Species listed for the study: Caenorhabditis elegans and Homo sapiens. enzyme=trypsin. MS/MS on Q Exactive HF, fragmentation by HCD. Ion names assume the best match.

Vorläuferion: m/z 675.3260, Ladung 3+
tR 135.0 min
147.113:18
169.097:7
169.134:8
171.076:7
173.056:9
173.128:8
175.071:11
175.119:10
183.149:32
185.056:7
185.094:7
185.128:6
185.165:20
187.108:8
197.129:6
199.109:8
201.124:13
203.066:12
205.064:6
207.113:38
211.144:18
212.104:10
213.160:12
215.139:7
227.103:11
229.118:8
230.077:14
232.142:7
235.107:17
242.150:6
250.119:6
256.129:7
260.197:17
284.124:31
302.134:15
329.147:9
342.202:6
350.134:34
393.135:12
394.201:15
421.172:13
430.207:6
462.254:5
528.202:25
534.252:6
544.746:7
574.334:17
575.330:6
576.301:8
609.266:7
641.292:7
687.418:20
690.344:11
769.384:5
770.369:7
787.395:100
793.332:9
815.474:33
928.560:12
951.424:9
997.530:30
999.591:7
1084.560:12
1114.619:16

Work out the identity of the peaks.
147.113 (y1), 260.197 (y2), 462.254 (y4), 576.301 (y5), 690.344 (y6), 787.395 (y7), 394.201 (y7++), 997.530 (y9), 1084.560 (y10), 203.066 (b2), 302.134 (b3), 793.332 (b7), 769.384 (y7-H2O), 770.369 (y7-NH3), 185.056 (b2-H2O), 284.124 (b3-H2O), 175.071 (a2), 329.147 (internal VDN), 528.202 (internal PNNSD), 641.292 (internal PNNSDL)

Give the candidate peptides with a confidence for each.
1) DSVVDNYFSPLPNNSDLK, probability 99%
Likely co-fragmented peptide: SFDALQLTQLGR (2+, m/z 674.87): 175.119 (y1), 232.142 (y2), 235.107 (b2), 350.134 (b3), 421.172 (b4), 534.252 (b5), 574.334 (y5), 687.418 (y6), 815.474 (y7), 928.560 (y8), 999.591 (y9), 1114.619 (y10)